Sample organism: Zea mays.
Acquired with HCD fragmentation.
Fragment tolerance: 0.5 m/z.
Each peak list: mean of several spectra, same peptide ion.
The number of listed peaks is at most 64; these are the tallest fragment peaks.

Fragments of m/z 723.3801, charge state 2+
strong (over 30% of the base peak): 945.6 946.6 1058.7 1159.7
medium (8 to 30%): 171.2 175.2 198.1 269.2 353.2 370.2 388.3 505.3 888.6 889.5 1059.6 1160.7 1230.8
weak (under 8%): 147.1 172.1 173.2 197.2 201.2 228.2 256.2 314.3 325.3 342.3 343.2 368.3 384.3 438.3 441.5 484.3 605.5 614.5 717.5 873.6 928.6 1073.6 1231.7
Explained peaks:
175.2 y1 +R
505.3 y4 +MAQ
717.5 y6 +IV
888.6 y8 +GN
945.6 y9 +G
1058.7 y10 +I
1159.7 y11 +T
1230.8 y12 +A
388.3 b4
928.6 y9-NH3
198.1 b2-H2O
269.2 b3-H2O
370.2 b4-H2O
484.3 b5-NH3
889.5 y8 M+1
946.6 y9 M+1
1059.6 y10 M+1
1160.7 y11 M+1
1231.7 y12 M+1
Peptide call: NTATIGGNIVMAQR
Assignment confidence: confident
Alternative assignments: -
PTMs: none
Chemical formula: C59H104N20O20S
Share of listed intensity explained: 80%
Protein: Indole-3-acetaldehyde oxidase (AO2, O23888)